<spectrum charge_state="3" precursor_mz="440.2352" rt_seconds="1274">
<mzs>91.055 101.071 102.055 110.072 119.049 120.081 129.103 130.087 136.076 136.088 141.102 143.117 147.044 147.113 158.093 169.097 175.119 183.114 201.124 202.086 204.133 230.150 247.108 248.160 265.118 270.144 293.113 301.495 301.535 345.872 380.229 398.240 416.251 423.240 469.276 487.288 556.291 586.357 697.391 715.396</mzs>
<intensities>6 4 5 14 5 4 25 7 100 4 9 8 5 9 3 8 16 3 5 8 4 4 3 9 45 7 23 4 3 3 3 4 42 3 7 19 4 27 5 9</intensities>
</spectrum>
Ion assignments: 102.055 = Imm-E, 129.103 = y1-H2O, 130.087 = y1-NH3, 147.113 = y1, 270.144 = b2-NH3, 469.276 = b4-H2O, 487.288 = b4, 586.357 = b5
Peptide: K[Carbamidomethyl]TVTVDDEAGVK - 15%; or [Carbamidomethyl]-KTVTVDDEAGVK - 15%
These differ only in where the modification sits.
Measured neutral mass: 1317.684 Da

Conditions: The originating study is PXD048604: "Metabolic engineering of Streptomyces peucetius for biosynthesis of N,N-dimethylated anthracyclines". The analysed material came from Streptomyces peucetius subsp. caesius. Digest: trypsin. Fragmentation was carried out by HCD, with Q Exactive HF as the instrument.